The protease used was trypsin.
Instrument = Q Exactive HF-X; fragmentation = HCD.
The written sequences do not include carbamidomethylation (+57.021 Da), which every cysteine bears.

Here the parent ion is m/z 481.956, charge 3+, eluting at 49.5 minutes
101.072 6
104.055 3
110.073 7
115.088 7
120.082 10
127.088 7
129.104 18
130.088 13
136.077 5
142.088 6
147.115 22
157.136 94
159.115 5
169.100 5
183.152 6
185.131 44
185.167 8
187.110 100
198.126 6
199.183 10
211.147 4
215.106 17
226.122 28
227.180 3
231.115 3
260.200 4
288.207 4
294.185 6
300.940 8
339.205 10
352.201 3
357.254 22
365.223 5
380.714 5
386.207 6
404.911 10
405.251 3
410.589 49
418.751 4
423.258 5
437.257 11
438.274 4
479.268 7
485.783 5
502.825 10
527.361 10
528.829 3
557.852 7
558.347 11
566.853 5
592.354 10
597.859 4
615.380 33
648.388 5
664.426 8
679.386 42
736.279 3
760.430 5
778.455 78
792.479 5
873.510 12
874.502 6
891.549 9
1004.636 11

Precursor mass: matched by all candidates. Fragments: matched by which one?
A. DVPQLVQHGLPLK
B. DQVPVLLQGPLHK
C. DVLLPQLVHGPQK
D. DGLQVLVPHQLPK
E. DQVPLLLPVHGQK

Answer: A
The counts of b and y ions that match are 12 for A, 5 for B, 4 for C, 2 for D and 5 for E.

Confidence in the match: 0.99
Peak labels: 147.115 y1; 260.200 y2; 357.254 y3; 527.361 y5; 664.426 y6; 792.479 y7; 891.549 y8; 1004.636 y9; 502.825 y9²⁺; 566.853 y10²⁺; 615.380 y11²⁺; 410.589 y11³⁺; 215.106 b2; 129.104 y1-H2O; 130.088 y1-NH3; 187.110 a2; 339.205 internal PQL; 438.274 internal VPQL; 101.072 imm. Q; 110.073 imm. H
Another precursor seems to contribute: AIVSINAFK (2+), giving 185.131 b2; 294.185 y2; 365.223 y3; 479.268 y4; 592.354 y5; 679.386 y6; 778.455 y7